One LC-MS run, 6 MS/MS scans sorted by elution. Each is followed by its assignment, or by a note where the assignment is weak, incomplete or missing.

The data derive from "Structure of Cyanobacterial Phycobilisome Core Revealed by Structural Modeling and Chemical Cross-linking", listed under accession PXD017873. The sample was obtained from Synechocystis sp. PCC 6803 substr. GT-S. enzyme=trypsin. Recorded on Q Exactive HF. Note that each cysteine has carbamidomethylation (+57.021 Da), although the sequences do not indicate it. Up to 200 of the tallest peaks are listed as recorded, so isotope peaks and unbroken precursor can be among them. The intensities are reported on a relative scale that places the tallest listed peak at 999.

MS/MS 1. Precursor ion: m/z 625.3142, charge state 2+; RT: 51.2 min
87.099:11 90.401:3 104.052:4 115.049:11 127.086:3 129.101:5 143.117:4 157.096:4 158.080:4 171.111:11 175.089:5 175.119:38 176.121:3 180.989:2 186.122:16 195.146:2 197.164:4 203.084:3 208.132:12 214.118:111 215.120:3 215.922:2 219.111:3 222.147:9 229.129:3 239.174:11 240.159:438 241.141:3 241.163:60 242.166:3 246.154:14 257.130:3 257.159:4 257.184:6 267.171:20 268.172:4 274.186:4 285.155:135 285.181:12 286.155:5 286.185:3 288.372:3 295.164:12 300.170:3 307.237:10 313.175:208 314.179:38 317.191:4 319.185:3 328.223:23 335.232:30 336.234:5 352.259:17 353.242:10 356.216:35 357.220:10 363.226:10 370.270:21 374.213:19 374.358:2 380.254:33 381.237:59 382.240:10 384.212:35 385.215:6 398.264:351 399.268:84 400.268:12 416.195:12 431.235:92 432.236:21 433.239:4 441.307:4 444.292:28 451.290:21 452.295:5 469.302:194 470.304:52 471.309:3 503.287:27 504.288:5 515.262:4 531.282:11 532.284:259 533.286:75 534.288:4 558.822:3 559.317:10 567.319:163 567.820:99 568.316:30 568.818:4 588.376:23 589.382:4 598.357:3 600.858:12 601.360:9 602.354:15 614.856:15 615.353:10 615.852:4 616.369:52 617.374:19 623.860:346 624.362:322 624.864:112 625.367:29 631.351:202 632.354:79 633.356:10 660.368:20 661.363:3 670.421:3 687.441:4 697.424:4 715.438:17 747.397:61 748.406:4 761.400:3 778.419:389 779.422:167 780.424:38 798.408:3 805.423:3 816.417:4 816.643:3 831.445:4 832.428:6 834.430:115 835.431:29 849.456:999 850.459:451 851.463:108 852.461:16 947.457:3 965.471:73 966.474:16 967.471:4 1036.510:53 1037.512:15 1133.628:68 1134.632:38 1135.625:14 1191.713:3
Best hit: [+43.0058]-AVAMSSTDGLVR [tentative, 40%]
Assignments:
- imm M, 104.052
- b1, 115.049
- y1, 175.119
- y1 iso1, 176.121
- a2, 186.122
- b2, 214.118
- b2 iso1, 215.120
- a3, 257.159
- y2, 274.186
- b3, 285.155
- b4, 416.195
- y4, 444.292
- y5, 559.317
- y6, 660.368
- y7, 747.397
- y7 iso1, 748.406
- y8-H2O, 816.417
- y8, 834.430
- y8 iso1, 835.431
- y9-H2O, 947.457
- y9, 965.471
- y9 iso1, 966.474
- y9 iso2, 967.471
- y10, 1036.510
- y10 iso1, 1037.512

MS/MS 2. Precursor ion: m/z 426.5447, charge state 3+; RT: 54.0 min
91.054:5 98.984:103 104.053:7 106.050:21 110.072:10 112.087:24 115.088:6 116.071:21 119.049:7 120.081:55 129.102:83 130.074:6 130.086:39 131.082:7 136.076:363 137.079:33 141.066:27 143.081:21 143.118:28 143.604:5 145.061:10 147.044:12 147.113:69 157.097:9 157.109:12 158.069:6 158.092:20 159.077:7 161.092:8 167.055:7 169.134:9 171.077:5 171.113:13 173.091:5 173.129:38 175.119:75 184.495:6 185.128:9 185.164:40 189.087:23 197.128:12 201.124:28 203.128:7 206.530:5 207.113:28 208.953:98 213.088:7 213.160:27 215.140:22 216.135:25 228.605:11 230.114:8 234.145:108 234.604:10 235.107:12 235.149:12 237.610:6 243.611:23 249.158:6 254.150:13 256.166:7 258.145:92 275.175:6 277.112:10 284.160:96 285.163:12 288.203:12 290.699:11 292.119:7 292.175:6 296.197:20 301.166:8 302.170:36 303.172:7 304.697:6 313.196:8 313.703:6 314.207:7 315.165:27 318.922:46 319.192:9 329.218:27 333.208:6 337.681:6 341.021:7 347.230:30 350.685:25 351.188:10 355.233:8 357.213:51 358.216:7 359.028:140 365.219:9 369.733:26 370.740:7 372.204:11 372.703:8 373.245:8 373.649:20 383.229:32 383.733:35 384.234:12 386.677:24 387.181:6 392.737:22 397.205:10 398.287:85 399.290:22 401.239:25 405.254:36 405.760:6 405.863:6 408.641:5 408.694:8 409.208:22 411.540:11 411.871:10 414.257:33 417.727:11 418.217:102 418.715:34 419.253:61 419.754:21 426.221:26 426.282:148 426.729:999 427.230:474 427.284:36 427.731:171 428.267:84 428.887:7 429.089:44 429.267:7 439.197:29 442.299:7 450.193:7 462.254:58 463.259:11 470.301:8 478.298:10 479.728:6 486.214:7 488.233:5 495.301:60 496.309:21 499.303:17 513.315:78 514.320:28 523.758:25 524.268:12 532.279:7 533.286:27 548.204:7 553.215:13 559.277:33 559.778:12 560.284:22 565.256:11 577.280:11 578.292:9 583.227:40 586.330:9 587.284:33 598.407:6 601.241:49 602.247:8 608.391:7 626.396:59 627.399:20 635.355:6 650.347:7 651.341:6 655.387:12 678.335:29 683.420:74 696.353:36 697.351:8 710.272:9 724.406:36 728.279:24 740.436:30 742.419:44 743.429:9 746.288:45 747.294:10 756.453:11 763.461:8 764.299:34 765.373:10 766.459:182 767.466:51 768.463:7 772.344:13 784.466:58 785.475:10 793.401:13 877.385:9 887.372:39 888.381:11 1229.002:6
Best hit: STLVIYDDLSK plus an aluminium ion in place of three protons (+23.958 Da), site not determined [fairly confident, 90%]
From protein: ATP synthase subunit alpha (atpA, P27179) | Taxon: Synechocystis sp.
Assignments:
- y1-H2O, 129.102
- y1-NH3, 130.086
- imm Y, 136.076
- imm Y iso1, 137.079
- y1, 147.113
- a2, 161.092
- b2-H2O, 171.077
- b2, 189.087
- y2-H2O, 216.135
- y2, 234.145
- y4-H2O²⁺, 234.604
- y2 iso1, 235.149
- y4²⁺, 243.611
- b3-H2O, 284.160
- b3-H2O iso1, 285.163
- y5-H2O²⁺, 292.119
- int TLV-H2O, 296.197
- b3, 302.170
- b3 iso1, 303.172
- int TLV, 314.207
- y3-H2O, 329.218
- y3, 347.230
- a4, 373.245
- y6-H2O²⁺, 373.649
- b4-H2O, 383.229
- b4-H2O iso1, 384.234
- b4, 401.239
- y7²⁺, 439.197
- y8-H2O²⁺, 479.728
- y4, 486.214
- y5-H2O, 583.227
- y10-NH3²⁺, 587.284
- y5, 601.241
- y5 iso1, 602.247
- y6-H2O, 746.288
- y6-H2O iso1, 747.294
- y6, 764.299
- y7, 877.385

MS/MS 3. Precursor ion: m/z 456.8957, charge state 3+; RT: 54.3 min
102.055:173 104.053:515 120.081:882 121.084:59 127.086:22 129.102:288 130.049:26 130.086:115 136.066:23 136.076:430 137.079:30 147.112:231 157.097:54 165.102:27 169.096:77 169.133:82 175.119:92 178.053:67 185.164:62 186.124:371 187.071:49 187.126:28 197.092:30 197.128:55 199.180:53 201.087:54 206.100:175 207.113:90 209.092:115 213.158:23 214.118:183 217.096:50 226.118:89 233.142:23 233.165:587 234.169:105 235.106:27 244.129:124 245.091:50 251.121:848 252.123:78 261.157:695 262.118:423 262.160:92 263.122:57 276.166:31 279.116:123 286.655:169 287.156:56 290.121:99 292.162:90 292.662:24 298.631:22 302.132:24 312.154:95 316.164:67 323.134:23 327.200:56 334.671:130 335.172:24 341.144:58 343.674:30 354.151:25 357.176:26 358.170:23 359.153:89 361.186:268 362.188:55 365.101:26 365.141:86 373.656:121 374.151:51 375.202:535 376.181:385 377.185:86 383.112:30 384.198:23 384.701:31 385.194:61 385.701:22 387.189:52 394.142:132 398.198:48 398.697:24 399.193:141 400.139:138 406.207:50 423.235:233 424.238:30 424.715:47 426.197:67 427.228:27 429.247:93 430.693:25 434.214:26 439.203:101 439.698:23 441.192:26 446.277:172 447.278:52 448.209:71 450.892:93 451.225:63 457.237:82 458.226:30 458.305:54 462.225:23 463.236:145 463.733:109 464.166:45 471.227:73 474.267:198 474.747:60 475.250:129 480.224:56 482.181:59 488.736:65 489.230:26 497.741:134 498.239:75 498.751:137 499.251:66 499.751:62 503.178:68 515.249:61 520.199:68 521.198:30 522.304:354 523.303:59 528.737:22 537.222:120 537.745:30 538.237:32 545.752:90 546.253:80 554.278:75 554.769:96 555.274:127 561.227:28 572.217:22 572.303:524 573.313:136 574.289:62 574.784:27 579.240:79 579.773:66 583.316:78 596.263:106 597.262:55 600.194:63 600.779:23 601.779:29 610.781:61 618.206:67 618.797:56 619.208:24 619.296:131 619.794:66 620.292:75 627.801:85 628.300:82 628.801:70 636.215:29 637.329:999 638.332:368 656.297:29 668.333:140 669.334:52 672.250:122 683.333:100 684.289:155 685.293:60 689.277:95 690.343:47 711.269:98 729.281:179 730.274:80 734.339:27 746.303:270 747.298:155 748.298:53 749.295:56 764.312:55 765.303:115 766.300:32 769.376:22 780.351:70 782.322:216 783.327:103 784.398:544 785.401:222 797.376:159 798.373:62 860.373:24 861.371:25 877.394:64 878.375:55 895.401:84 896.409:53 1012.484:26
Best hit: IFNVLGEPVDNK and an aluminium ion in place of three protons (+23.958 Da), position not fixed by the fragments [fairly confident, 90%]
From protein: ATP synthase subunit beta (atpD, P26527) | Taxon: Synechocystis sp.
Assignments:
- imm F, 120.081
- imm F iso1, 121.084
- y1-H2O, 129.102
- y1-NH3, 130.086
- y1, 147.112
- a2, 233.165
- a2 iso1, 234.169
- y2-NH3, 244.129
- b2, 261.157
- b2 iso1, 262.160
- y5²⁺, 286.655
- y5²⁺ iso1, 287.156
- int PVD, 312.154
- int NVL, 327.200
- y6-H2O²⁺, 354.151
- b3-NH3, 358.170
- y3-NH3, 359.153
- int FNV, 361.186
- int FNV iso1, 362.188
- b3, 375.202
- y3, 376.181
- y3 iso1, 377.185
- int PVDN, 426.197
- y8-H2O²⁺, 439.203
- y8-NH3²⁺, 439.698
- a4, 446.277
- a4 iso1, 447.278
- y8²⁺, 448.209
- prec-H2O³⁺, 450.892
- prec-H2O³⁺ iso1, 451.225
- y4-H2O, 457.237
- b4, 474.267
- y4, 475.250
- y9-H2O²⁺, 488.736
- y9-NH3²⁺, 489.230
- y9²⁺, 497.741
- y9²⁺ iso1, 498.239
- y10-H2O²⁺, 545.752
- y10-H2O²⁺ iso1, 546.253
- y10²⁺, 554.769
- y5-NH3, 555.274
- y5, 572.303
- y11-H2O²⁺, 619.296
- y11-H2O²⁺ iso1, 619.794
- y11-H2O²⁺ iso2, 620.292
- y7-H2O, 764.312
- y7-NH3, 765.303
- y7-NH3 iso1, 766.300
- a7, 769.376
- b7-NH3, 780.351
- y7, 782.322
- y7 iso1, 783.327
- b7, 797.376
- b7 iso1, 798.373
- b8-NH3, 877.394
- y8-NH3, 878.375
- y8, 895.401
- y8 iso1, 896.409

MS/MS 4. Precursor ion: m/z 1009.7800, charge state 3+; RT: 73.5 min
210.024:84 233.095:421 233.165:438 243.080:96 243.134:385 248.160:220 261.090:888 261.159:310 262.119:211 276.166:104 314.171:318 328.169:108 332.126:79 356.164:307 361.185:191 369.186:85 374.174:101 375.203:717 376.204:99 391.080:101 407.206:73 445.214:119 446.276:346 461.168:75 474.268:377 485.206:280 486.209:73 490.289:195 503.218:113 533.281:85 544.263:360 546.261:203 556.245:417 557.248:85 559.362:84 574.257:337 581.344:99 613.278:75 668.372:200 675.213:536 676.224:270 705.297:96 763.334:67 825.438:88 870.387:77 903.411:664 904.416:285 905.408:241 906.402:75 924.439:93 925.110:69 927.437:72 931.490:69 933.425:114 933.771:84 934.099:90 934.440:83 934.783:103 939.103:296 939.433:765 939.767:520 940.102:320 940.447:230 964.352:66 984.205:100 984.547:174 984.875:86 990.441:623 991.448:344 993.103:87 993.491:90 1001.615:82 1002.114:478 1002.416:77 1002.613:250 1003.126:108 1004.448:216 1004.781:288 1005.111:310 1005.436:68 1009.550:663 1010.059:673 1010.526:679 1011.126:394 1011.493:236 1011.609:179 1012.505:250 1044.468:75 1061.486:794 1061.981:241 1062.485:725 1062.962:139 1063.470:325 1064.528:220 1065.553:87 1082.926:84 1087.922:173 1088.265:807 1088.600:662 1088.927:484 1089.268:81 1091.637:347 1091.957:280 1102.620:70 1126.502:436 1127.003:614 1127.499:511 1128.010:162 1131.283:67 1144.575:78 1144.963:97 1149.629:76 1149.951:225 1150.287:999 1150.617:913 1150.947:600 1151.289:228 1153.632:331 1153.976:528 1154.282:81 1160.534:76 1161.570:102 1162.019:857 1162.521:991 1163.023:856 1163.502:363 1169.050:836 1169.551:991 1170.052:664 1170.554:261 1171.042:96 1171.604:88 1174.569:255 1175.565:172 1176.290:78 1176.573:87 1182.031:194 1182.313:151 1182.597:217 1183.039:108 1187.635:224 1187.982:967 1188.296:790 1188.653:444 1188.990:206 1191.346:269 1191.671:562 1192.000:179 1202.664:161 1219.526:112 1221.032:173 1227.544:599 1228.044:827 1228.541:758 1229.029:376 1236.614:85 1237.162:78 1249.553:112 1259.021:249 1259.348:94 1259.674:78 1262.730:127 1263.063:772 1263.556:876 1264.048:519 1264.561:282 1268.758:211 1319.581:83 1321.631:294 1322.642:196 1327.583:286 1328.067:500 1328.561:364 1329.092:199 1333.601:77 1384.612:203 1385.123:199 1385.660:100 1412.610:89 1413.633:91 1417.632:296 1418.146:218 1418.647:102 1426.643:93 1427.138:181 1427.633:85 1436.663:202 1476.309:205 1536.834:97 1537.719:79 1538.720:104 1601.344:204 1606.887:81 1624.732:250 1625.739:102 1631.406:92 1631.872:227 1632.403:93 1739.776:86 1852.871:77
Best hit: EMIEAMAEDS[-18.0106]SLNSTDFIASPFDHMTR [doubtful, 30%] / EMIEAMAEDSS[-18.0106]LNSTDFIASPFDHMTR [doubtful, 30%] / EMIEAMAED[-18.0106]SSLNSTDFIASPFDHMTR [doubtful, 15%] / EMIEAMAEDSSLNS[-18.0106]TDFIASPFDHMTR [doubtful, 5%]
Assignments under the best match:
- a2, 233.095
- b2-H2O, 243.080
- b2, 261.090
- y2, 276.166
- int IEA, 314.171
- int EAM, 332.126
- b3-H2O, 356.164
- b3, 374.174
- y3, 407.206
- int MIEA, 445.214
- b4-H2O, 485.206
- b4-H2O iso1, 486.209
- b4, 503.218
- y4, 544.263
- a5, 546.261
- b5-H2O, 556.245
- b5-H2O iso1, 557.248
- b5, 574.257
- b6, 705.297
- y7, 903.411
- y7 iso1, 904.416
- y8, 990.441
- y8 iso1, 991.448
- y18²⁺, 1004.448
- y9-NH3, 1044.468
- y9, 1061.486
- y9 iso1, 1062.485
- y20²⁺, 1126.502
- y20²⁺ iso1, 1127.003
- y20²⁺ iso2, 1127.499
- y20²⁺ iso3, 1128.010
- y21²⁺, 1162.019
- y21²⁺ iso1, 1162.521
- y21²⁺ iso2, 1163.023
- y10, 1174.569
- y10 iso1, 1175.565
- y10 iso2, 1176.573
- y22²⁺, 1227.544
- y22²⁺ iso1, 1228.044
- y22²⁺ iso2, 1228.541
- y23²⁺, 1263.063
- y23²⁺ iso1, 1263.556
- y23²⁺ iso2, 1264.048
- y11, 1321.631
- y11 iso1, 1322.642
- y24²⁺, 1327.583
- y12, 1436.663
- y13, 1537.719
- y13 iso1, 1538.720
- y14, 1624.732
- y14 iso1, 1625.739

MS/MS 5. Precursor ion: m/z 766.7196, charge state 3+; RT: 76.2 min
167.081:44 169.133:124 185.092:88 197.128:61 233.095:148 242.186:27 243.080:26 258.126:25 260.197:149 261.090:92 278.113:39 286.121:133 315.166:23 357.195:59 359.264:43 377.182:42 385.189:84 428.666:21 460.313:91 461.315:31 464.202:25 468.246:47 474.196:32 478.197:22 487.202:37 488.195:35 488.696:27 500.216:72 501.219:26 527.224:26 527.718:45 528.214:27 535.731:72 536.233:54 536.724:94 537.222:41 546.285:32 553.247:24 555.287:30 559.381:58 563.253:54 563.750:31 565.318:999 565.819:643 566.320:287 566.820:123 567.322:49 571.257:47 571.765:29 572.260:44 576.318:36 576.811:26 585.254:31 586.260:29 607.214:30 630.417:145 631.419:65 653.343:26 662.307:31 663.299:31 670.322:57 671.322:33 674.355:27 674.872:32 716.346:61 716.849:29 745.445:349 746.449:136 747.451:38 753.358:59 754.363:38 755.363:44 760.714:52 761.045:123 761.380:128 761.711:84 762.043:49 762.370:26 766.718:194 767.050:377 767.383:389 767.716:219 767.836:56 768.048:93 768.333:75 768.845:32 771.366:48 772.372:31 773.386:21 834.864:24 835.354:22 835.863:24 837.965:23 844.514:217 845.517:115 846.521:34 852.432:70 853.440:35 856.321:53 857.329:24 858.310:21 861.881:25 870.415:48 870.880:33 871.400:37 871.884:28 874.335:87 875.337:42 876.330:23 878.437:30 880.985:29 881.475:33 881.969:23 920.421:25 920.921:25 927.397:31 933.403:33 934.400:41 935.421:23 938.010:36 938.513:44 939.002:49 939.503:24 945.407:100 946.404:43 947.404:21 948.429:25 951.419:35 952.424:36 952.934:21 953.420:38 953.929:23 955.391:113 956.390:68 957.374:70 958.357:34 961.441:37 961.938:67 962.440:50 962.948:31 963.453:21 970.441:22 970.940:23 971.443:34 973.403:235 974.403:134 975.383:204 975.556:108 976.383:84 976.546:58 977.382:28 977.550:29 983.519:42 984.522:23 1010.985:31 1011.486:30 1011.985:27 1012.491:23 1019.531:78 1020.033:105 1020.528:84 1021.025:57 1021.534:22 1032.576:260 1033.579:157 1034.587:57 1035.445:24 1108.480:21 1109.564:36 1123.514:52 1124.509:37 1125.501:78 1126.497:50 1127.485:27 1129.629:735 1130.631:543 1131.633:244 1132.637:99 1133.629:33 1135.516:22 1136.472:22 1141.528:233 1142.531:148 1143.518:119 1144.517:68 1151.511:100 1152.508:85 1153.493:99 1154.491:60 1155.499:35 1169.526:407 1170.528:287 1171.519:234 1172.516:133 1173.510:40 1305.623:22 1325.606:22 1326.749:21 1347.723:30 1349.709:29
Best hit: unidentified

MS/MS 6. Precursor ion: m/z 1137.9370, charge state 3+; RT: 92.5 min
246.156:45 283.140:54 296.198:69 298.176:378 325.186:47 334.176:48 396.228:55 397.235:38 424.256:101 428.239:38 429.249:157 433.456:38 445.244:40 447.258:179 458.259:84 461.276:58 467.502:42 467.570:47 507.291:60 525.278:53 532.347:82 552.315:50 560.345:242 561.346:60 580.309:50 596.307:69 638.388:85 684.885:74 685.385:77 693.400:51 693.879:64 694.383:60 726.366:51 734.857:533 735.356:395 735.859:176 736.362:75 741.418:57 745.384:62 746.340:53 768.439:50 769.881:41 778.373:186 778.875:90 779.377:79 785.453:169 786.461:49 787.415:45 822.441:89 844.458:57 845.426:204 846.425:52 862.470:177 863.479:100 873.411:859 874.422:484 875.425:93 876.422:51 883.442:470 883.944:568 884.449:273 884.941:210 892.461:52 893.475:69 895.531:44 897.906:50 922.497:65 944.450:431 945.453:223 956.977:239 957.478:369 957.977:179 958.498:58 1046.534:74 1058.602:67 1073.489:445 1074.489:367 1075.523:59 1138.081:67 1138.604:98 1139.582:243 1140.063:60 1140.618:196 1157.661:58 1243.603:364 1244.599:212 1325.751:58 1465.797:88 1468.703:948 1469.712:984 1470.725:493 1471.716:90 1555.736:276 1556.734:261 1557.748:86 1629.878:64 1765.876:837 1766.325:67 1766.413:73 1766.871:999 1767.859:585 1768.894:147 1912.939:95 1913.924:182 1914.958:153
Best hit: FVSLISSQPVVQTLFPLSPQGLEAPD[-18.0106]DEIFR [doubtful, 15%] / FVSLISSQPVVQTLFPLSPQGLEAPDD[-18.0106]EIFR [doubtful, 15%]
Assignments under the best match:
- int PQG, 283.140
- int PVV, 296.198
- int PLS, 298.176
- int QPV, 325.186
- b3, 334.176
- int PQGL, 396.228
- int QPVV, 424.256
- b4-H2O, 429.249
- int FPLS, 445.244
- b4, 447.258
- a5, 532.347
- b5, 560.345
- b5 iso1, 561.346
- int PLSPQG, 580.309
- int PQGLEA, 596.307
- int PVVQTL, 638.388
- y13²⁺, 734.857
- y13²⁺ iso1, 735.356
- y13²⁺ iso2, 735.859
- y13²⁺ iso3, 736.362
- y14²⁺, 778.373
- y14²⁺ iso1, 778.875
- y14²⁺ iso2, 779.377
- b8-H2O, 844.458
- b8, 862.470
- b8 iso1, 863.479
- y7, 873.411
- y16²⁺, 883.442
- y16²⁺ iso1, 883.944
- y16²⁺ iso2, 884.449
- y8, 944.450
- y8 iso1, 945.453
- y17²⁺, 956.977
- y17²⁺ iso1, 957.478
- y17²⁺ iso2, 957.977
- y9, 1073.489
- y9 iso1, 1074.489
- b11-NH3, 1140.618
- b11, 1157.661
- y11, 1243.603
- y11 iso1, 1244.599
- y13, 1468.703
- y13 iso1, 1469.712
- y13 iso2, 1470.725
- y13 iso3, 1471.716
- y14, 1555.736
- y14 iso1, 1556.734
- y14 iso2, 1557.748
- b15-NH3, 1629.878
- y16, 1765.876
- y16 iso1, 1766.871
- y17, 1912.939